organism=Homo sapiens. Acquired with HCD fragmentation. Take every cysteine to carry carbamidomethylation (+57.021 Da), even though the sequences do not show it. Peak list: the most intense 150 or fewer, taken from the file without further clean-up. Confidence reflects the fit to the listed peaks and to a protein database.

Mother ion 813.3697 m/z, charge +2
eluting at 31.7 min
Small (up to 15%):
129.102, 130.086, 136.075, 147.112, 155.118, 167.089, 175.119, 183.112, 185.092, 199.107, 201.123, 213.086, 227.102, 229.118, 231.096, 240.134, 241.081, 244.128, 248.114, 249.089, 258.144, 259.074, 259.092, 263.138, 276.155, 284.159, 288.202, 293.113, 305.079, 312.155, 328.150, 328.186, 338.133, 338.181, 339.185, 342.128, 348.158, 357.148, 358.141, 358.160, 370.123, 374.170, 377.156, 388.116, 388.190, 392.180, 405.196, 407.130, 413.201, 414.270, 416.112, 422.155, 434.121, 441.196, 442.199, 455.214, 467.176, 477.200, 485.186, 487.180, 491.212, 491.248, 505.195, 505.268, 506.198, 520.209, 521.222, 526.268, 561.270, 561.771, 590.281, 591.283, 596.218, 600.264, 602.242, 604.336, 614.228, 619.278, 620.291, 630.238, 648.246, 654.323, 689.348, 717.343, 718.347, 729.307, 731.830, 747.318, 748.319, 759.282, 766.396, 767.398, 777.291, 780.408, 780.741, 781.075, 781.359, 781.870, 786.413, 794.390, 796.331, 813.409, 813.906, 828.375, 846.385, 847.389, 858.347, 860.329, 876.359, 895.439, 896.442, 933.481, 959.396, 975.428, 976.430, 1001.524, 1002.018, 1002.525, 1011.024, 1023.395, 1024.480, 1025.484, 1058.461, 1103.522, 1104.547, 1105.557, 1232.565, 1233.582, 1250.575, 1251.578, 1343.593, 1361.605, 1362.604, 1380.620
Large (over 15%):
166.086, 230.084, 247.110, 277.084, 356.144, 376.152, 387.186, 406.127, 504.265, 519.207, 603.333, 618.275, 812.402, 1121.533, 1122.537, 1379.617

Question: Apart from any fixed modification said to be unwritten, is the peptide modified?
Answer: Yes, report oxidation on M2.

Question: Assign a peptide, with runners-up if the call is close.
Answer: VM[Oxidation]EEPEEYVVEEK
Estimated confidence: 0.99
Competing matches: none close

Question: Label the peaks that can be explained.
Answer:
y1	147.112
y2	276.155
y3	405.196
y4	504.265
y5	603.333
y6	766.396
y7	895.439
y8	1024.480
y9	1121.533
y9 2+	561.270
y10	1250.575
y11	1379.617
b2	247.110
b3	376.152
b4	505.195
b5	602.242
b7	860.329
b8	1023.395
y1-H2O	129.102
y1-NH3	130.086
y2-H2O	258.144
y3-H2O	387.186
y9-H2O	1103.522
y10-H2O	1232.565
y11-H2O	1361.605
b2-CH4SO	183.112
b3-CH4SO	312.155
b3-H2O	358.141
b4-CH4SO	441.196
b4-H2O	487.180
b7-CH4SO	796.331
b8-CH4SO	959.396
b9-CH4SO	1058.461
a3	348.158
a4	477.200
p-CH4SO 2+	781.359
int(VVE)	328.186
int(EEP-H2O)	338.133
int(EEP)	356.144
int(VEE)	358.160
int(EYV-H2O)	374.170
int(M[Oxidation]EE-H2O)	388.116
int(EYV)	392.180
int(M[Oxidation]EE)	406.127
int(EEY)	422.155
int(EEPE)	485.186
int(EYVV)	491.248
int(PEEY)	519.207
int(EEYV)	521.222
int(PEEYV)	618.275
int(PEEYVV)	717.343
imm Y	136.075
b2 isotope	248.114
int(EEP) isotope	357.148
b3 isotope	377.156
y3-H2O isotope	388.190
int(M[Oxidation]EE) isotope	407.130
b4-CH4SO isotope	442.199
y4 isotope	505.268
b4 isotope	506.198
int(PEEY) isotope	520.209
y9 2+ isotope	561.771
y5 isotope	604.336
int(PEEYV) isotope	619.278
int(PEEYVV) isotope	718.347
y6 isotope	767.398
y7 isotope	896.442
y8 isotope	1025.484
y9 isotope	1122.537
y10 isotope	1251.578
y11-H2O isotope	1362.604
y11 isotope	1380.620

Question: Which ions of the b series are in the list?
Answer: b2, b3, b4, b5, b7 and b8.

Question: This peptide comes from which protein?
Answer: Titin (TTN, Q8WZ42), residues 10454 to 10466.